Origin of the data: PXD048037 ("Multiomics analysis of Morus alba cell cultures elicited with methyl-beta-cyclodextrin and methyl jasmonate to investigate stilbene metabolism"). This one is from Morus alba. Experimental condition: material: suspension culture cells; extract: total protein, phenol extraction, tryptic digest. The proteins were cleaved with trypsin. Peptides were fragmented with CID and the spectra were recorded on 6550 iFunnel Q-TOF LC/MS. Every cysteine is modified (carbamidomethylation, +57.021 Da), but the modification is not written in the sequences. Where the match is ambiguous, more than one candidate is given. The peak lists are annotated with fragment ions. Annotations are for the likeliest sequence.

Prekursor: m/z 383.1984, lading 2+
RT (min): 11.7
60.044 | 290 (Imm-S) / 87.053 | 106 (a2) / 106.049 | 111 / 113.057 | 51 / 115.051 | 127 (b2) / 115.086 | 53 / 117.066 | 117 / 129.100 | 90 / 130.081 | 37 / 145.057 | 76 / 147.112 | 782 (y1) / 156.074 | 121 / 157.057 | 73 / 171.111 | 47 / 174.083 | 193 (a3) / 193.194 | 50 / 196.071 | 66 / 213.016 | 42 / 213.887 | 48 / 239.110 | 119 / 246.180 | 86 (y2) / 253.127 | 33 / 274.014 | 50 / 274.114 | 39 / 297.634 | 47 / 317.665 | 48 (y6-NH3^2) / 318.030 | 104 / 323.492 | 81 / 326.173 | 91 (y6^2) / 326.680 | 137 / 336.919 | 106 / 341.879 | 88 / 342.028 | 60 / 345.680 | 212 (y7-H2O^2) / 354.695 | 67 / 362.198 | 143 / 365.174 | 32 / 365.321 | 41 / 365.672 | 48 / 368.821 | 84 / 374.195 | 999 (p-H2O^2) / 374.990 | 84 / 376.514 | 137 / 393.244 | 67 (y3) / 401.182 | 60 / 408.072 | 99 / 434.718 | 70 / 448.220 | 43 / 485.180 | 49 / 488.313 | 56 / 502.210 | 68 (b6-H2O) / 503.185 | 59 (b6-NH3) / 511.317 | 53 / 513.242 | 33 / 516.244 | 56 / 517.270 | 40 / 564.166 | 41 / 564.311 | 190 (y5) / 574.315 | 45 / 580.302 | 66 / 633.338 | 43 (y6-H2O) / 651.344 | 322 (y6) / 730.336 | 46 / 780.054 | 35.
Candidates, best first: {"GGSGNFVK": "95%"}
Modifications: none; Calculated mass: 764.3817 Da; Share of listed intensity explained: 53%; Backbone bonds with an ion: 5 of 7; Precursor neutral mass: 764.382 Da; Stretches of unproven order: G4-N5